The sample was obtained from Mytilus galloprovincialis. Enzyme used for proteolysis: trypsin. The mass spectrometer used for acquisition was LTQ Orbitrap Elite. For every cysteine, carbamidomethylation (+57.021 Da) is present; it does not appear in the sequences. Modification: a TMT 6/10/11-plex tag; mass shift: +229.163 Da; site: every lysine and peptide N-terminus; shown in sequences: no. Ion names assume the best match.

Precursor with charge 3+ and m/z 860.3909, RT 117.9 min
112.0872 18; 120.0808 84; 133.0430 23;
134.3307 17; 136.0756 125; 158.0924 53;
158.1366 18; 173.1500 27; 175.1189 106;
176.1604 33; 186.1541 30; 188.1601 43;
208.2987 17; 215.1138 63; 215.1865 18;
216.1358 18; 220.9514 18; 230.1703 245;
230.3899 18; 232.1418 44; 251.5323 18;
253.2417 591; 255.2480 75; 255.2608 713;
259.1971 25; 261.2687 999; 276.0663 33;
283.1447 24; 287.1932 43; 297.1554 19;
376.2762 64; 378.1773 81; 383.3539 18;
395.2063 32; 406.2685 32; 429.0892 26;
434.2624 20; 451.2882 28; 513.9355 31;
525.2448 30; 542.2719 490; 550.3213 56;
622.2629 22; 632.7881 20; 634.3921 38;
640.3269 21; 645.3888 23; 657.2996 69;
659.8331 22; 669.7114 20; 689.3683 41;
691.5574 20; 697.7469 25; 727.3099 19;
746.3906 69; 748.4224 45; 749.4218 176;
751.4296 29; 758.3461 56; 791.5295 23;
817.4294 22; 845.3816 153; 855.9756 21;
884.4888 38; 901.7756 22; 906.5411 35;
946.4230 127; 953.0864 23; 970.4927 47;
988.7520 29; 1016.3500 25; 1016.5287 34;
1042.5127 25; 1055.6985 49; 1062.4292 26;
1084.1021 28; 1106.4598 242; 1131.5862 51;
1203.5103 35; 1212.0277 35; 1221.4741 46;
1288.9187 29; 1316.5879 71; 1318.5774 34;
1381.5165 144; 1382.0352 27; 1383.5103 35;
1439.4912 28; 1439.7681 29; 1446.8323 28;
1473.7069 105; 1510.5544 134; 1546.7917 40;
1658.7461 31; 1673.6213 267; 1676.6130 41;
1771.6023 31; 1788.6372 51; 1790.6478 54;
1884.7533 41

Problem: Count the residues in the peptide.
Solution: It has 17 residues.

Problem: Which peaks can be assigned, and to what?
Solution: 175.12 is y1, 232.14 is y2, 395.21 is y3, 542.27 is y4, 657.30 is y5, 758.35 is y6, 845.38 is y7, 946.42 is y8, 1106.46 is y9, 1221.47 is y10, 1381.52 is y11, 1510.55 is y12, 1673.62 is y13, 1788.64 is y14, 287.19 is b1, 434.26 is b2, 791.53 is b3, 906.54 is b4, 1473.71 is b8, 158.09 is y1-NH3, 215.11 is y2-NH3, 378.18 is y3-NH3, 525.24 is y4-NH3, 1771.60 is y14-NH3, 259.20 is a1, 406.27 is a2, 112.09 is immonium R-NH3, 120.08 is immonium F, 133.04 is immonium C(cam), 136.08 is immonium Y, 230.17 is tag ion

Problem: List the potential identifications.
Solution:
1. GFKDYECDCTSTDFYGR (99%)

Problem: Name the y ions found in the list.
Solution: y1, y2, y3, y4, y5, y6, y7, y8, y9, y10, y11, y12, y13 and y14.

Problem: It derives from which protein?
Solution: prostaglandin-endoperoxide synthase (MGAL_10B072841, A0A8B6H908), residues 37 to 53.

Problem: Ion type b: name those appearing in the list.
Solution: b1, b2, b3, b4 and b8.